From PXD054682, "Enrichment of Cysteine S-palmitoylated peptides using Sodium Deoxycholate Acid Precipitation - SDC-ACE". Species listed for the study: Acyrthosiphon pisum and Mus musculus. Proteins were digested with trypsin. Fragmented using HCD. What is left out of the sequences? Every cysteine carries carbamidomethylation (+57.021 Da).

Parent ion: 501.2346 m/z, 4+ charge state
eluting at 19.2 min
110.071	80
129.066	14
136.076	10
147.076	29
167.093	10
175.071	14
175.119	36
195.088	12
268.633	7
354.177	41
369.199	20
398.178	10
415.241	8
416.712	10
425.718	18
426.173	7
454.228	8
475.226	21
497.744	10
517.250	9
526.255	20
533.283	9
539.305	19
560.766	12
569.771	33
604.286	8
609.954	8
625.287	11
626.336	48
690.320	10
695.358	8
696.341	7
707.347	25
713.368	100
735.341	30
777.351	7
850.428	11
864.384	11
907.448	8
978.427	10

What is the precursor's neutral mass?
The expression (m/z − 1.00728) × 4 evaluates to 2000.909 Da.

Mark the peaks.
ion	m/z
y1 +R	175.119
y3 +GH	369.199
y5 +GL	539.305
y6 +S	626.336
y7 +S	713.368
y8 +H	850.428
y8++	425.718
y9 +G	907.448
y9++	454.228
y10++ +S	497.744
y11++ +G	526.255
y12++ +S	569.771
y18+++	609.954
b2 +SS	175.071
b5 +SRG	475.226
b7 +PY	735.341
b8 +E	864.384
y7-H2O	695.358
y7-NH3	696.341
y8-H2O++	416.712
y11-H2O++	517.250
y12-H2O++	560.766
y13-H2O++	625.287
a2	147.076
a7	707.347
int GH-CO	167.093
int GH	195.088
Imm-H	110.071
Imm-Y	136.076

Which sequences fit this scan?
SSSRGPYESGSGHSSGLGHR, 99%

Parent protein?
Hornerin (HRNR, Q86YZ3, Homo sapiens), residues 1034 to 1053.

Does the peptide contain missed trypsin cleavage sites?
1 skipped, after R4.

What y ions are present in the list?
y1, y3, y5, y6, y7, y8, y9, y10, y11, y12 and y18.

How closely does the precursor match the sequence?
Taking 501.2335 as the calculated m/z, the error equals +2.2 ppm.